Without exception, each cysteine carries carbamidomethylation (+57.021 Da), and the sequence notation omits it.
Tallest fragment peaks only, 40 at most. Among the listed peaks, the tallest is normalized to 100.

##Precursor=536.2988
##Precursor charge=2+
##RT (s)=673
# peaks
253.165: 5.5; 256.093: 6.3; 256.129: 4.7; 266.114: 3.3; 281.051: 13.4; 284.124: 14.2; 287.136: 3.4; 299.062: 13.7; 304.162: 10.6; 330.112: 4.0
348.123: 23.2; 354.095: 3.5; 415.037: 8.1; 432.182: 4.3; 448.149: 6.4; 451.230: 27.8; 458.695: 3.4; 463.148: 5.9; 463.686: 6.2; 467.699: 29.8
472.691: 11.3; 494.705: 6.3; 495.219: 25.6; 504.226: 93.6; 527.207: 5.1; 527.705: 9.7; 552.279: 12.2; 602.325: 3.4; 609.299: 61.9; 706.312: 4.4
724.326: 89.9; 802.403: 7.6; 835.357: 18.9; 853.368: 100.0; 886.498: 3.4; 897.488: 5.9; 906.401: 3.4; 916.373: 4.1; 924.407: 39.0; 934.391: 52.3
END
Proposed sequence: LRAELNAER
Confidence: 90%
Molecular formula: C44H78N16O15
Monoisotopic mass: 1070.5833 Da
Mass error: -0.2 ppm
Share of listed intensity explained: 5%
Backbone bonds with an ion: 4 of 8
What each peak is:
mz,ion
304.162,y2
802.403,y7
897.488,b8
253.165,b2-NH3
602.325,y5
287.136,y2-NH3
Probably co-isolated: M(+15.99)AEDGTFER [z=2] - b3 348.123, y3 451.230, b4 463.148, y4 552.279, y5 609.299, y6 724.326, y7 853.368, y8 924.407

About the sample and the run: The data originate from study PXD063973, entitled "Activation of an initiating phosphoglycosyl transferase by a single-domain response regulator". Sample: Myxococcus xanthus DK 1622. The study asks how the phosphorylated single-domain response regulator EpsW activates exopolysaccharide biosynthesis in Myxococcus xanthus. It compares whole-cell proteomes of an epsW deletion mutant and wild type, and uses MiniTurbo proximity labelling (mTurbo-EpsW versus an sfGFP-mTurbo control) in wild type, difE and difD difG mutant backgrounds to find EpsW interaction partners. The sample: strain: DK1622 background; material: cells. Enzyme: trypsin. Mass spectrometer: Orbitrap Exploris 480. Fragmentation method: HCD.